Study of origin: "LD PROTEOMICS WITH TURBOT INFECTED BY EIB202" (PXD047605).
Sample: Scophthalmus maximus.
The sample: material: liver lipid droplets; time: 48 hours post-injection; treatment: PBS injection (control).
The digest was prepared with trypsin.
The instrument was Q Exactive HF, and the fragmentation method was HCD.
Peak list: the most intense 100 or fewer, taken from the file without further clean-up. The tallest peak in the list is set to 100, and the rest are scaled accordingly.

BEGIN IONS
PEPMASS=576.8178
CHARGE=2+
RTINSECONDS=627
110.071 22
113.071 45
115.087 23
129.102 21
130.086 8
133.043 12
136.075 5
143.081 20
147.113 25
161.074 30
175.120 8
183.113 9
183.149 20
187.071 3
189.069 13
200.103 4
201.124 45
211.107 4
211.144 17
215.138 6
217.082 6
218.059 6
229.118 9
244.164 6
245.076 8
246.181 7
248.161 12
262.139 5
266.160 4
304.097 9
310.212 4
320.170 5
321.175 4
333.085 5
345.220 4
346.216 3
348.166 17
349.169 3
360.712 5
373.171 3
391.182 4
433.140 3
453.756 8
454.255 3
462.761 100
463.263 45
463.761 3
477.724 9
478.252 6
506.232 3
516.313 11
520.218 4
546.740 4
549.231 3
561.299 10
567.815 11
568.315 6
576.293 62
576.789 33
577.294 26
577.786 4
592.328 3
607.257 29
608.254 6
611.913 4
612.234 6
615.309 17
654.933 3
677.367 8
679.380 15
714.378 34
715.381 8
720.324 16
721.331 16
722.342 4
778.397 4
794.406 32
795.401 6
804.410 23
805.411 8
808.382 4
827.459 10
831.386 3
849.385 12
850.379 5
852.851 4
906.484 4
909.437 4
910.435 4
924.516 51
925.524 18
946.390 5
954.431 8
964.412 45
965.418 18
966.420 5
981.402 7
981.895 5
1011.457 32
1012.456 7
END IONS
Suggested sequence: EVPIVHTETK
ID confidence: 99%
Next best: n/a
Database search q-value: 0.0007
Neutral mass: 1151.621 Da
Stretches of unproven order: E1-V2, T7-E8
Annotation: 462.76 (y8^2+) | 924.52 (y8) | 463.26 (y8^2+ isotope) | 201.12 (a2) | 714.38 (y6) | 147.11 (y1) | 110.07 (imm(H)) | 129.10 (y1-H2O) | 925.52 (y8 isotope) | 615.31 (y5) | 248.16 (y2) | 567.82 (parent-H2O^2+) | 827.46 (y7) | 229.12 (b2) | 130.09 (y1-NH3) | 715.38 (y6 isotope) | 453.76 (y8-H2O^2+) | 568.32 (parent-H2O^2+ isotope) | 478.25 (y4) | 211.11 (b2-H2O) | 310.21 (internal-VPI) | 454.26 (y8-H2O^2+ isotope) | 463.76 (y8^2+ 2nd isotope)